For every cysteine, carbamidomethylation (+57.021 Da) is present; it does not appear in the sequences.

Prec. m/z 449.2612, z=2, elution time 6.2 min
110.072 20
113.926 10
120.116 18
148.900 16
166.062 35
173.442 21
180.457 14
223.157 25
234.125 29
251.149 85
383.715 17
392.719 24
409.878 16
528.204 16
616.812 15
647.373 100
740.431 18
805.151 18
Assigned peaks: 647.373 -> y6, 251.149 -> b2 +HL, 223.157 -> a2, 110.072 -> imm(H)
Call: HLTVKGDK, probability 60%
Observed mass: 896.508 Da

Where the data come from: Sample origin: Homo sapiens. Co-immunoprecipitation proteomics in human nucleus pulposus cells to find interaction partners and lysine methylation of proteins regulating TFEB activity, such as PPP1CA and the methyltransferase SUV39H2, in intervertebral disc degeneration. One antibody pull-down was compared with an IgG control pull-down. Conditions of this sample: material: nucleus pulposus cells; treatment: antibody immunoprecipitation; extract: co-immunoprecipitate, SDS-PAGE in-gel digest. Proteins were digested with trypsin. Recorded with HCD fragmentation (instrument: Q Exactive).